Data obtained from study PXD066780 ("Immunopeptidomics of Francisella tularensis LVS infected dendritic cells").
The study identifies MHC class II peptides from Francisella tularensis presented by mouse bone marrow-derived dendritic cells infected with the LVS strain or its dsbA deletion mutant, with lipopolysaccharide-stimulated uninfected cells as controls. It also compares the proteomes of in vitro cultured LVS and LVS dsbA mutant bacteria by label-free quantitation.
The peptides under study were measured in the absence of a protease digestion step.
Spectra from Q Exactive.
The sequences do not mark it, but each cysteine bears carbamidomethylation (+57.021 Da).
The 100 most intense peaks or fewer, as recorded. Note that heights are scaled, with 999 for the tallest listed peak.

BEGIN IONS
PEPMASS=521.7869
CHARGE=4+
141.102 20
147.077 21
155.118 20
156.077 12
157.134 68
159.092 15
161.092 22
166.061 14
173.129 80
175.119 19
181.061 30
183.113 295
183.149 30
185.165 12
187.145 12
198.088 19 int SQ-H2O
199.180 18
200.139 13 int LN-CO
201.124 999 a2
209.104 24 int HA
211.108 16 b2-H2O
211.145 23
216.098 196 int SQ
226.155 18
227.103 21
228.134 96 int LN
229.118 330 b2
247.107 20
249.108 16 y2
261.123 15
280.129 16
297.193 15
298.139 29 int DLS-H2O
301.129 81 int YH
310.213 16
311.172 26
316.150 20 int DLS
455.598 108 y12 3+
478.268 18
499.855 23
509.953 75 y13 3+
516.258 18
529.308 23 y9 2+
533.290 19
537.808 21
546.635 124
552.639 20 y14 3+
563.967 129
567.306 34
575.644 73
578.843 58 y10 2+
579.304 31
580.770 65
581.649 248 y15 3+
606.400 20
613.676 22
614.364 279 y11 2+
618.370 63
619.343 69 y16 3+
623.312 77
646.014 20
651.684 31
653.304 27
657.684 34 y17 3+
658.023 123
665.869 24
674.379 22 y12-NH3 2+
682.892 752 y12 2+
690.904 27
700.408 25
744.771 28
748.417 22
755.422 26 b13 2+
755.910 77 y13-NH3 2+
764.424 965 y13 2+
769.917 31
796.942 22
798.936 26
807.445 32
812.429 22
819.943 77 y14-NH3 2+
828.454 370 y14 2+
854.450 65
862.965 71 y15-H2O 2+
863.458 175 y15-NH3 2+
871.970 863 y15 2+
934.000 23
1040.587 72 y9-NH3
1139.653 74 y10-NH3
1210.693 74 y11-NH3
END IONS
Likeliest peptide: LDLSQYHAVAVRRVLNTE (confidence 0.99)
Molecular formula: C91H150N28O28; Calculated monoisotopic mass: 2083.1174 Da; Mass error: +0.5 ppm; Share of listed intensity explained: 75%; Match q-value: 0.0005; Protein match: Sulfhydryl oxidase 1 (Qsox1, Q8BND5); Measured neutral mass: 2083.118 Da